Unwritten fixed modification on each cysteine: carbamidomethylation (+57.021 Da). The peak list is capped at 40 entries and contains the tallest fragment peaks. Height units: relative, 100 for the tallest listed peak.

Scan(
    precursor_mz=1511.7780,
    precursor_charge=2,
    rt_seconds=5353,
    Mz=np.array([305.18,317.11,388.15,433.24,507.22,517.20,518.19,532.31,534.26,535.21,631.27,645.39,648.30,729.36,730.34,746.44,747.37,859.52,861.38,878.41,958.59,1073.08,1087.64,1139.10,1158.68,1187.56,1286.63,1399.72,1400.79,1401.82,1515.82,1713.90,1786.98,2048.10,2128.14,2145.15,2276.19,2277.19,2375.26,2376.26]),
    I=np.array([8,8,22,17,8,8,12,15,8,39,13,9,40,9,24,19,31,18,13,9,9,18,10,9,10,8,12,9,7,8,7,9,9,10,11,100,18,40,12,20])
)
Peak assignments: 305.18 (y3), 433.24 (y4), 532.31 (y5), 645.39 (y6), 746.44 (y7), 859.52 (y8), 958.59 (y9), 1087.64 (y10), 1158.68 (y11), 1515.82 (y14), 1786.98 (y17), 2048.10 (y20), 2145.15 (y21), 1073.08 (y21^2), 2276.19 (y22), 2375.26 (y23), 317.11 (b3), 388.15 (b4), 535.21 (b5), 648.30 (b6), 747.37 (b7), 878.41 (b8), 517.20 (b5-H2O), 518.19 (b5-NH3), 631.27 (b6-NH3), 729.36 (b7-H2O), 730.34 (b7-NH3), 861.38 (b8-NH3), 507.22 (a5), 2277.19 (y22 iso1), 2376.26 (y23 iso1)
Candidates, best first:
* NSDAFIVMPGGFGTLDELAEVLTLVQTGK 0.99
Molecular formula: C135H216N32O44S
Monoisotopic mass: 3021.5369 Da
Bonds covered: 18 of 28
Precursor neutral mass: 3021.541 Da
Order not fixed by the main ion series: N1-D3, G10-F12, G13-L15, D16-L18, T27-K29

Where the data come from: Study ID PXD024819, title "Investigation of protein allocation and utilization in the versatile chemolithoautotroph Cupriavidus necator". Taxon: Cupriavidus necator H16. Recorded for this sample: strain: H16 (DSM 428); genome: GCA_000009285.2; material: whole cells; setting: chemostat steady state; medium: minimal medium, ammonium limitation (fructose carbon source); dilution rate: 0.25 per hour. Proteolysis was carried out with trypsin. The instrument in this experiment was Q Exactive HF; ions were fragmented by HCD.